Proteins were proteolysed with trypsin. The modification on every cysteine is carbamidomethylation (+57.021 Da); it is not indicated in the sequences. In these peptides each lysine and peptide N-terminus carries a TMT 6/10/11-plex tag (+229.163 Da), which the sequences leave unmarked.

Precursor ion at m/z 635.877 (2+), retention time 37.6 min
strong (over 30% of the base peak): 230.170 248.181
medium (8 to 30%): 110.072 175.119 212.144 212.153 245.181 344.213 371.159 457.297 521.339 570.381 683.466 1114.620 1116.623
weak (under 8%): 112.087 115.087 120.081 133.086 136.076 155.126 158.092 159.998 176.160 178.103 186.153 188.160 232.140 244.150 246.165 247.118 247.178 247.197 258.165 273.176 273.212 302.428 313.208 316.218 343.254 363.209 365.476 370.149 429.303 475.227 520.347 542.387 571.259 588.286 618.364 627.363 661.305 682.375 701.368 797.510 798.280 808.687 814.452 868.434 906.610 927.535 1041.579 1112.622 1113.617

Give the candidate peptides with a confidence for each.
NLLLNNQGR (very strong)

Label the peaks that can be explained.
immonium R-NH3 = 112.087; y(1)-NH3 = 158.092; y(1) = 175.119; tag ion = 230.170; y(2) = 232.140; a(1) = 316.218; b(1) = 344.213; a(2) = 429.303; b(2) = 457.297; a(3) = 542.387; b(3) = 570.381; y(5)-NH3 = 571.259; y(5) = 588.286; prec-NH3 2+ = 627.363; b(4) = 683.466; y(6) = 701.368; b(5) = 797.510; y(7) = 814.452; y(8) = 927.535

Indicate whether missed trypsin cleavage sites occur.
It has none.

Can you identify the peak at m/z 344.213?
The peak at m/z 344.213 is assigned to b(1), which represents the first residue (N), charge 1+.